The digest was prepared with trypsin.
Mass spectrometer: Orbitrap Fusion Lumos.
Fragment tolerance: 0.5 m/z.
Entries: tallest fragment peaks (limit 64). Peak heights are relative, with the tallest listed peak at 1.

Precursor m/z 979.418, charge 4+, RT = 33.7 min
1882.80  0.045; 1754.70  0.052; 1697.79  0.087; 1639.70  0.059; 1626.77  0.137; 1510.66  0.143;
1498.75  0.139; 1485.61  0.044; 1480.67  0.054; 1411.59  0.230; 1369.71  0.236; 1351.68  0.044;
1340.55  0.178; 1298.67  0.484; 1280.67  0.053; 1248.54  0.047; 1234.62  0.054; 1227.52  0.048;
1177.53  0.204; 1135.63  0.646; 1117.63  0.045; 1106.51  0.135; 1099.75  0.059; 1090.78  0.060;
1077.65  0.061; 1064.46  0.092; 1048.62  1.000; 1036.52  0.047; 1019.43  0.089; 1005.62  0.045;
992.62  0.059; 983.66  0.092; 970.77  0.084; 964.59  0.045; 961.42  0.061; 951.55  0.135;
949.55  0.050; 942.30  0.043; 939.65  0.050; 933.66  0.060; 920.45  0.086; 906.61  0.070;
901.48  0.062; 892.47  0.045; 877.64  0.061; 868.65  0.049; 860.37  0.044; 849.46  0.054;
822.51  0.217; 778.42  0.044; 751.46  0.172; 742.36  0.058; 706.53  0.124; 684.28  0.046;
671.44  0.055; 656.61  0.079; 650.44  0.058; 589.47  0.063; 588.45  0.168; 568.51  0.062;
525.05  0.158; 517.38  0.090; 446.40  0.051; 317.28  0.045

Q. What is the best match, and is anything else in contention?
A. LYC[+57.0215]DC[+57.0215]HAGEAYAVEDGATAYAGAEAYSPEAYAAEAAR (prob. 99%)

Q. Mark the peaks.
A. 317.28 y3+; 446.40 y4+; 517.38 y5+; 525.05 y10++; 568.51 y11++; 588.45 y6+; 706.53 b12++; 751.46 y7+; 822.51 y8+; 892.47 a7+; 906.61 b16++; 920.45 b7+; 949.55 a8+; 951.55 y9+; 983.66 b18-H2O++; 992.62 b18++; 1048.62 y10+; 1106.51 b9+; 1117.63 y11-H2O+; 1135.63 y11+; 1177.53 b10+; 1280.67 y12-H2O+; 1298.67 y12+; 1340.55 b11+; 1351.68 y13-H2O+; 1369.71 y13+; 1411.59 b12+; 1480.67 y14-H2O+; 1498.75 y14+; 1510.66 b13+; 1626.77 y16+; 1639.70 b14+; 1697.79 y17+; 1754.70 b15+; 1882.80 b17+